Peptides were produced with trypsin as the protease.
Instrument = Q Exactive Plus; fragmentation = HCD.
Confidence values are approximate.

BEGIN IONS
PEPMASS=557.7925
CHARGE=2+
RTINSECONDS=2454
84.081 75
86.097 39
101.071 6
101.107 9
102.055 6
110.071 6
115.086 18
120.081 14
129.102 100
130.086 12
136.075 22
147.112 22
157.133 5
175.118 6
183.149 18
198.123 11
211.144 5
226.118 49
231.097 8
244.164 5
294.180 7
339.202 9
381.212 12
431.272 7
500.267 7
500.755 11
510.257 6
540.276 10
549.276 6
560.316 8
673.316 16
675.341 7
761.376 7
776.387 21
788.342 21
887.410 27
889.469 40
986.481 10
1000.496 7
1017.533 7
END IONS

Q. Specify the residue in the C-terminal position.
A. The residue is lysine (K).

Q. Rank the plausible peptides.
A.
1) KVVDYESFK (99%)

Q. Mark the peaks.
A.
ion	m/z
y1-H2O	129.10
immonium K-NH3	84.08
y7	887.41
y1	147.11
immonium Y	136.08
y6	788.34
y5	673.32
immonium F	120.08
y3	381.21
y1-NH3	130.09
y8	986.48
a1	101.11
y2	294.18
immonium E	102.06
y4	510.26
precursor-NH3++	549.28
b2-NH3	211.14